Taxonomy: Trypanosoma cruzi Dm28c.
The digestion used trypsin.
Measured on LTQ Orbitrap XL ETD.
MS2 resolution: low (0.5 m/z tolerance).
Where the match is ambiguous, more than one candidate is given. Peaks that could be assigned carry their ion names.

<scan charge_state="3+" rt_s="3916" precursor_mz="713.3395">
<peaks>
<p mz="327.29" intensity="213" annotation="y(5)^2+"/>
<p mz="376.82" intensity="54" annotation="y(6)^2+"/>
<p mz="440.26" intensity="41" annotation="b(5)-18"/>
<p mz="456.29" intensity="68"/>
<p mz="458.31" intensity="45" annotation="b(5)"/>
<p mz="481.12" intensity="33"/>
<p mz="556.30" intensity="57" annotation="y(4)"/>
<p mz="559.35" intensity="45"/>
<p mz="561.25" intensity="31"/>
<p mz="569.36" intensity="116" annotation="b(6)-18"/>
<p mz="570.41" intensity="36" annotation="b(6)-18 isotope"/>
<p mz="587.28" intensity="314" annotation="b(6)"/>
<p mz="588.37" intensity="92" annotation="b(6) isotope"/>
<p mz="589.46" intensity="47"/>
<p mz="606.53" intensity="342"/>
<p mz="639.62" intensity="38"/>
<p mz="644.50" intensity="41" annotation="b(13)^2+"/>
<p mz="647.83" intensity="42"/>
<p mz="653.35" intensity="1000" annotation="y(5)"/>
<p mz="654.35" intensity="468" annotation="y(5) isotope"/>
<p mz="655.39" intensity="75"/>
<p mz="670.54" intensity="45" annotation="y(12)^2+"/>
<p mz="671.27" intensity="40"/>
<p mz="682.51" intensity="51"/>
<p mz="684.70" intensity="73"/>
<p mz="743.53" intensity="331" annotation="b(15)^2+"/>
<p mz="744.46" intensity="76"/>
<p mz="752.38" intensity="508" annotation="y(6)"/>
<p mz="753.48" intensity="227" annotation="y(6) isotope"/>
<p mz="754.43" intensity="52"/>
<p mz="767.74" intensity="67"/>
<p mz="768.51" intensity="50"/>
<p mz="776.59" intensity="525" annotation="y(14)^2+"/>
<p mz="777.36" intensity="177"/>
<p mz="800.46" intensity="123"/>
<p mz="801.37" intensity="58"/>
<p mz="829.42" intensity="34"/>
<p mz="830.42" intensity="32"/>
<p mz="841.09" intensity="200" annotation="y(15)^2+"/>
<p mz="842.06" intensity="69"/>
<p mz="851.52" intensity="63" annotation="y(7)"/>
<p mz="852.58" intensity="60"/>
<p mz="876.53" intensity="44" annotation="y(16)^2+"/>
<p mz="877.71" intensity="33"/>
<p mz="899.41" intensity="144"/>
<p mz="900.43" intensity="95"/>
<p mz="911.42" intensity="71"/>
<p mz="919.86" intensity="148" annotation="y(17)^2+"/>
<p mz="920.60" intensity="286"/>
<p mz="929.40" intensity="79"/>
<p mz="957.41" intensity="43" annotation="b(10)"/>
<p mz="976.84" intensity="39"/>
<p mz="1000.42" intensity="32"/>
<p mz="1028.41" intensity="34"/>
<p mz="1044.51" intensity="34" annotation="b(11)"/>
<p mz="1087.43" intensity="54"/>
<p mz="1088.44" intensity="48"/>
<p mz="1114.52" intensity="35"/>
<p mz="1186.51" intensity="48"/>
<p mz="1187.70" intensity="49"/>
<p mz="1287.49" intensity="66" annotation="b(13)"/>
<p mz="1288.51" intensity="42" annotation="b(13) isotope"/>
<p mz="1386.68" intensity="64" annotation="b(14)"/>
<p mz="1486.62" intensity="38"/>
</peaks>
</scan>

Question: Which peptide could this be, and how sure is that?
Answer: DAISAEPDSASDQVVPSFFR
Conf.: confident

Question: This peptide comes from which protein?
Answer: Trans-sialidase (TCDM_03085, V5DL56), residues 81 to 100.

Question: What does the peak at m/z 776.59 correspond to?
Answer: The ion observed at m/z 776.59 is y(14)^2+. It represents the last 14 residues (PDSASDQVVPSFFR), charge 2+.